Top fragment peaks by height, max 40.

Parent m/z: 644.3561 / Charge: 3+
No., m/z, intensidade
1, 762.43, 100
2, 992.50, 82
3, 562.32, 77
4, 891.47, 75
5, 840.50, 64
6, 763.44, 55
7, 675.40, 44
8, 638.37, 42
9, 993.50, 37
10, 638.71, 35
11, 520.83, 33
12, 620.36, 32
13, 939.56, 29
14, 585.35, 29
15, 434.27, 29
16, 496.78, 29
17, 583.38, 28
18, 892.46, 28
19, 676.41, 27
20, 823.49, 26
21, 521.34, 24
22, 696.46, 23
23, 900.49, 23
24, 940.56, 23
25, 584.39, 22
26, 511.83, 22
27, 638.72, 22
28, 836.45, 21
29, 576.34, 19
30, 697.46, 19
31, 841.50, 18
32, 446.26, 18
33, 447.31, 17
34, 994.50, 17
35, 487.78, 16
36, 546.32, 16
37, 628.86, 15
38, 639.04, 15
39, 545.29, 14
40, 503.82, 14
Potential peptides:
  LKVNQIGSVTESIQACKL | tentative, 50%
  LKVNQIGSVTESLQACKL | tentative, 50%
Mass alone cannot separate the I and L versions.
Peak labels (top candidate): y4+ 434.27; y8++ 446.26; y9++ 496.78; b10-H2O++ 511.83; b10++ 520.83; y5-NH3+ 545.29; y10++ 546.32; y5+ 562.32; b11-H2O++ 576.34; b5+ 583.38; b11++ 585.35; b12++ 628.86; precursor-H2O+++ 638.37; y6+ 675.40; b6+ 696.46; y7+ 762.43; y7+ 13C 763.44; b8-NH3+ 823.49; b16++ or y16-H2O++ 836.45; b8+ 840.50; b8+ 13C 841.50; y8+ 891.47; y8+ 13C 892.46; b17++ or y17-H2O++ 900.49; b9+ 939.56; y9+ 992.50; y9+ 13C 993.50

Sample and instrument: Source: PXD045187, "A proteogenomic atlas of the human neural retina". The sample is from Homo sapiens. Sample details: material: neural retina; clinical group: healthy (no visual impairment). Protease used: chymotrypsin. The instrument in this experiment was timsTOF Pro 2. Fragment masses are of low resolution, good to about 0.5 m/z.